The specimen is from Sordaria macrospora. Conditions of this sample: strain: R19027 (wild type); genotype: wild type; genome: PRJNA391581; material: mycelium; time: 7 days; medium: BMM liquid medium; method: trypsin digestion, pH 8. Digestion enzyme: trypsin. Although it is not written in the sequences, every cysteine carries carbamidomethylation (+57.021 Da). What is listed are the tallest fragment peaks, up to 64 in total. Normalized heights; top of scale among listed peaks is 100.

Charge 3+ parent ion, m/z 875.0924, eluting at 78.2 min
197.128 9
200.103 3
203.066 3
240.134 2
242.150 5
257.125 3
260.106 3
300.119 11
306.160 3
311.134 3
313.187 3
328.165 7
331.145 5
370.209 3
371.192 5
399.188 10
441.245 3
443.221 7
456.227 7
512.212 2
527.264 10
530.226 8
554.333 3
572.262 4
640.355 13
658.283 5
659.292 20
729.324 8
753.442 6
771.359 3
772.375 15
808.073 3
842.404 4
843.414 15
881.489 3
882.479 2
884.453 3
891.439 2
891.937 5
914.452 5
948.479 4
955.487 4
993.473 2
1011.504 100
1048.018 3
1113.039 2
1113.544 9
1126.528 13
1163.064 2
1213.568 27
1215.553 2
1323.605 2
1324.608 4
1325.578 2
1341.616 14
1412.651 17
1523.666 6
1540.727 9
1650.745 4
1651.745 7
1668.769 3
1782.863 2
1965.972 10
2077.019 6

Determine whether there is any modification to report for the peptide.
None.

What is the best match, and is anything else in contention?
1) SDPVMQAILQQAQSDPAALSEHMR - secure

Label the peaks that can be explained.
197.128,internal-PV
200.103,internal-QA
203.066,b2
240.134,internal-PAA
242.150,internal-LQ
257.125,internal-QQ
260.106,internal-MQ
300.119,b3
306.160,y2
313.187,internal-QAI
331.145,internal-MQA
370.209,internal-LQQ
371.192,a4
399.188,b4
441.245,internal-LQQA
443.221,y3
456.227,internal-PVMQ
512.212,b5-18
527.264,internal-PVMQA
530.226,b5
572.262,y4
658.283,b6
659.292,y5
729.324,b7
772.375,y6
842.404,b8
843.414,y7
891.439,y16^2
914.452,y8
955.487,b9
1011.504,y9
1113.039,y20^2
1126.528,y10
1213.568,y11
1323.605,y12-18
1324.608,y12-17
1341.616,y12
1412.651,y13
1523.666,y14-17
1540.727,y14
1650.745,y15-18
1651.745,y15-17
1668.769,y15
1965.972,y18
2077.019,y19-17

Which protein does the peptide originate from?
STI1 domain-containing protein (SMACR_01394, A0A8S8ZUE7), residues 532 to 555.

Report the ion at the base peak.
m/z 1011.504, ion y9, the last 9 residues (PAALSEHMR), charge 1+.